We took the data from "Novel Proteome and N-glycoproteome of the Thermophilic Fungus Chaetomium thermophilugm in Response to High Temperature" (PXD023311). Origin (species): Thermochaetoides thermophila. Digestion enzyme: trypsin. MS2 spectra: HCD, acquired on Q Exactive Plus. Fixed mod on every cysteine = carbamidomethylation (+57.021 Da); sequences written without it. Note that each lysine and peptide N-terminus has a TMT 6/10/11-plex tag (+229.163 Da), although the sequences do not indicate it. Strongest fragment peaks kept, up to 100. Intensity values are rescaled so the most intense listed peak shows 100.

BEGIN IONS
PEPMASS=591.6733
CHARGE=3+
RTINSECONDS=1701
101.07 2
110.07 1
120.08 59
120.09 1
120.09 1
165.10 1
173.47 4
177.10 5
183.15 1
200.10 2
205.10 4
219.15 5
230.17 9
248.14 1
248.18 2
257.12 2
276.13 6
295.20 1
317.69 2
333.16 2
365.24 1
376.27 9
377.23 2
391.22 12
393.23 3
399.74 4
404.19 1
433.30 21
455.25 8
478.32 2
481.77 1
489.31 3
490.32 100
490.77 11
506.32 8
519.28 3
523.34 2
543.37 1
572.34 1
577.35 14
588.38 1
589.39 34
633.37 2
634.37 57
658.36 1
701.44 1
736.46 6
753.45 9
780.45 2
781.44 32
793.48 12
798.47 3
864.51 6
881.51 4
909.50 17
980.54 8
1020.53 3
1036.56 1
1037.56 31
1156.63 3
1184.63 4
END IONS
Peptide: YIAGFQAGFVGGK
Estimated confidence: 99%
Mods: only the fixed ones | Chemical formula: C79[13C]8H131N17[15N]2O20 | Precursor error: -2.6 ppm | Matched intensity: 86% | Backbone bonds with an ion: 12 of 12 | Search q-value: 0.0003 | From protein: Putative oxysterol binding protein (CTHT_0051110, G0SDA8) | Organism: Chaetomium thermophilum | Measured neutral mass: 1771.998 Da | Residues the ladder does not order: none
Peak annotations:
* 101.07 = imm Q
* 120.08 = imm F
* 177.10 = GF-CO internal
* 200.10 = QA internal
* 205.10 = GF internal
* 230.17 = tag ion
* 248.14 = FQ-CO internal
* 257.12 = QAG internal
* 276.13 = FQ internal
* 295.20 = y4^2+
* 333.16 = GFQ internal
* 365.24 = a1
* 376.27 = y1
* 393.23 = b1
* 404.19 = AGFQ internal
* 433.30 = y2
* 478.32 = a2
* 490.32 = y3
* 506.32 = b2
* 577.35 = b3
* 589.39 = y4
* 634.37 = b4
* 736.46 = y5
* 753.45 = a5
* 781.44 = b5
* 793.48 = y6
* 864.51 = y7
* 881.51 = a6
* 909.50 = b6
* 980.54 = b7
* 1020.53 = b8-NH3
* 1037.56 = b8
* 1156.63 = a9
* 1184.63 = b9